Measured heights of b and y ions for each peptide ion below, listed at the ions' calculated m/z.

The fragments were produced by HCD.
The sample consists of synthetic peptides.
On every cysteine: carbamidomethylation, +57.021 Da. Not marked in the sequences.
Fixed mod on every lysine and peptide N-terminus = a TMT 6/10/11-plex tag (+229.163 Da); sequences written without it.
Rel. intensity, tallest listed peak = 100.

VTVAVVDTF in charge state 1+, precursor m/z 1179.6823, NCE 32
329.239:22 <b1>;
430.286:30 <b2>;
529.355:42 <b3>;
600.392:100 <b4>;
699.460:79 <b5>;
798.529:32 <b6>;
913.556:49 <b7>;
1014.603:9 <b8>

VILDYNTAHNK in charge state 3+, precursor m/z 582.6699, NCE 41
314.192:22 <y3^2+>;
329.239:31 <b1>;
349.711:2 <y4^2+>;
376.276:33 <y1>;
442.323:34 <b2>;
490.319:69 <y2>;
555.407:20 <b3>;
627.378:28 <y3>;
670.434:100 <b4>;
698.415:9 <y4>;
799.462:3 <y5>;
833.497:23 <b5>;
913.505:1 <y6>;
947.540:14 <b6>;
1048.588:5 <b7>;
1119.625:2 <b8>

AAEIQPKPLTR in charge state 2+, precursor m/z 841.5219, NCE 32
175.119:45 <y1>;
276.167:11 <y2>;
301.207:51 <b1>;
372.244:33 <b2>;
470.811:11 <y6^2+>;
486.303:34 <y4>;
501.287:100 <b3>;
534.840:9 <y7^2+>;
591.382:16 <y8^2+>;
598.874:23 <b7^2+>;
614.371:57 <b4>;
655.903:7 <y9^2+>;
691.422:20 <y10^2+>;
703.942:9 <b9^2+>;
742.430:86 <b5>;
754.466:16 <b10^2+>;
940.614:97 <y6>;
1068.673:43 <y7>;
1181.757:53 <y8>;
1196.740:21 <b7>;
1310.799:25 <y9>;
1381.836:43 <y10>;
1507.925:16 <b10>

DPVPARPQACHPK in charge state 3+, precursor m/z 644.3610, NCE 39
305.697:2 <y3^2+>;
345.197:83 <b1>;
376.276:11 <y1>;
433.258:6 <b6^2+>;
442.250:5 <b2>;
473.328:66 <y2>;
533.787:5 <y7^2+>;
541.318:22 <b3>;
610.387:5 <y3>;
611.837:3 <y8^2+>;
647.356:6 <y9^2+>;
661.348:5 <b10^2+>;
695.882:22 <y10^2+>;
709.408:3 <b5>;
729.877:9 <b11^2+>;
745.417:2 <y11^2+>;
770.418:4 <y4>;
793.943:100 <y12^2+>;
841.455:4 <y5>;
1066.567:9 <y7>

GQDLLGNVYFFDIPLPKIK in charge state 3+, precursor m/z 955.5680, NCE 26
376.276:10 <y1>;
472.339:31 <y4^2+>;
530.277:19 <b3>;
577.407:100 <y6^2+>;
633.949:96 <y7^2+>;
643.361:7 <b4>;
691.463:5 <y8^2+>;
756.445:15 <b5>;
764.997:7 <y9^2+>;
813.467:6 <b6>;
838.531:5 <y10^2+>;
920.063:7 <y11^2+>;
927.510:16 <b7>;
943.670:27 <y4>;
1026.578:27 <b8>;
1056.755:4 <y5>;
1153.807:63 <y6>;
1168.213:8 <y16^2+>;
1189.641:14 <b9>;
1598.805:7 <b12>

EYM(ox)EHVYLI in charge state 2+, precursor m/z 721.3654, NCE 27
245.186:3 <y2>;
408.249:3 <y3>;
468.210:55 <b5^2+>;
517.744:75 <b6^2+>;
599.276:100 <b7^2+>;
655.818:61 <b8^2+>;
798.354:4 <b4>;
935.413:6 <b5>;
1034.481:6 <b6>

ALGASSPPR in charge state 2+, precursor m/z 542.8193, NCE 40
175.119:85 <y1>;
272.172:15 <y2>;
301.207:100 <b1>;
369.224:63 <y3>;
414.291:41 <b2>;
456.257:14 <y4>;
471.313:44 <b3>;
542.350:54 <b4>;
614.326:10 <y6>;
629.382:69 <b5>;
671.347:46 <y7>;
716.414:92 <b6>;
784.431:42 <y8>

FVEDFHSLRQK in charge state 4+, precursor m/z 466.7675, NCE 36
330.721:2 <y3^2+>;
333.208:38 <y6^3+>;
376.276:8 <y1>;
377.239:30 <b1>;
382.231:11 <y7^3+>;
387.263:11 <y4^2+>;
420.573:1 <y8^3+>;
430.779:100 <y5^2+>;
454.245:1 <b9^3+>;
476.307:28 <b2>;
496.931:2 <b10^3+>;
499.309:56 <y6^2+>;
502.756:2 <b6^2+>;
504.334:8 <y2>;
546.272:1 <b7^2+>;
572.843:15 <y7^2+>;
605.350:17 <b3>;
630.357:13 <y8^2+>;
694.878:8 <y9^2+>;
720.377:79 <b4>;
744.412:5 <y10^2+>;
860.552:1 <y5>;
867.445:12 <b5>

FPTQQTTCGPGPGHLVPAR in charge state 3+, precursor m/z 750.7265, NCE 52
172.108:11 <y3^2+>;
175.119:36 <y1>;
246.156:3 <y2>;
343.209:32 <y3>;
346.714:2 <y6^2+>;
377.239:100 <b1>;
442.277:14 <y4>;
474.291:7 <b2>;
555.361:11 <y5>;
575.339:17 <b3>;
692.420:3 <y6>;
703.398:9 <b4>;
749.442:2 <y7>;
831.456:3 <b5>;
846.494:2 <y8>;
903.516:2 <y9>;
1000.569:1 <y10>;
1057.590:1 <y11>